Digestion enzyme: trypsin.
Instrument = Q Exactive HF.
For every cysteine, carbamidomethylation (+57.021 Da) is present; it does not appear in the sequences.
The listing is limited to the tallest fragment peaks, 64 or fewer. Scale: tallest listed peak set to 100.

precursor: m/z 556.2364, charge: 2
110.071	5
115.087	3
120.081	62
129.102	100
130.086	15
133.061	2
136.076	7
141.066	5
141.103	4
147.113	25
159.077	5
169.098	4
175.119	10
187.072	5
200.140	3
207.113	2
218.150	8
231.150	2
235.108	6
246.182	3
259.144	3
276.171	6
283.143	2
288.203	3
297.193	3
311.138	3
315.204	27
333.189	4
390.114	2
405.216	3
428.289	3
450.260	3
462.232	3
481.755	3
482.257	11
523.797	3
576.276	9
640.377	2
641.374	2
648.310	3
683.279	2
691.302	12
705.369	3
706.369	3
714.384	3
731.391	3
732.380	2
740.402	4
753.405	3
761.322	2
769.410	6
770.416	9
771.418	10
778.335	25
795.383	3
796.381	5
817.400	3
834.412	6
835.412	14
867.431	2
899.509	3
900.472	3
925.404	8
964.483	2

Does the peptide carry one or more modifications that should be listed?
No, none to report.

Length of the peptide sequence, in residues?
Its length is 10 residues.

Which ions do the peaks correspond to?
y1 = 175.12, y3 = 333.19, y4 = 462.23, y5 = 576.28, y6 = 691.30, y7 = 778.34, y8 = 925.40, b2 = 187.07, a2 = 159.08, immonium F = 120.08

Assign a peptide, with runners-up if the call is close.
ADFSDNESAR
Certainty: almost certain